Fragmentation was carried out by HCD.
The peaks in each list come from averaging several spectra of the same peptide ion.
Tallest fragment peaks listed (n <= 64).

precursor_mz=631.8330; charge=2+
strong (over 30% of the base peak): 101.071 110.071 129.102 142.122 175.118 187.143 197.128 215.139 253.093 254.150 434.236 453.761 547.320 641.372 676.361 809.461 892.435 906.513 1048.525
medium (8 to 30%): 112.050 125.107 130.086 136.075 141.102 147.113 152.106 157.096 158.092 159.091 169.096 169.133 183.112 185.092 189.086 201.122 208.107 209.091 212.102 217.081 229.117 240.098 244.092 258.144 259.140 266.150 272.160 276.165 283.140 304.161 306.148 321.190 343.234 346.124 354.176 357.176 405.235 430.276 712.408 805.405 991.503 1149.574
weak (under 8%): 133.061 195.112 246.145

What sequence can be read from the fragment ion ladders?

Charge 2+ and m/z 631.8330 put the neutral mass of the precursor at 1261.651 Da.

From the C-terminus, the y series, with water plus one proton (19.018) as its origin:
y1 175.118: +156.100 = R
y2 276.165: +101.047 = T
y4 434.236: +158.071 = tentatively A + S, or G + T, order unknown
y5 547.320: +113.084 = L/I
y6 676.361: +129.041 = E
y7 805.405: +129.044 = E
y8 892.435: +87.030 = S
y9 991.503: +99.068 = V
y10 1048.525: +57.022 = G
y11 1149.574: +101.049 = T
Delta (MH+ - last y): 113.08 = L/I

b ladder, read from the N-terminal end, beginning with a proton (1.007):
b2 215.139: +214.132 = tentatively L/I + T, order unknown
b3 272.160: +57.021 = G

So far the sequence reads LTGVSEEL<158.071>TR, with masses in place of the unread parts. Any L could be I.

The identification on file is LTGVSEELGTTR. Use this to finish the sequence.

GT weighs 158.069, for the gap of 158.071.
Whole peptide: calculated 1261.651 Da, measured 1261.651.

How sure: near certain
Fragment matches:
m/z 158.092: y1-17
m/z 175.118: y1
m/z 187.143: a2
m/z 197.128: b2-18
m/z 215.139: b2
m/z 254.150: b3-18
m/z 258.144: TGV internal
m/z 259.140: y2-17
m/z 272.160: b3
m/z 276.165: y2
m/z 346.124: SEE internal
m/z 434.236: y4
m/z 547.320: y5
m/z 676.361: y6
m/z 805.405: y7
m/z 892.435: y8
m/z 991.503: y9
m/z 1048.525: y10
m/z 1149.574: y11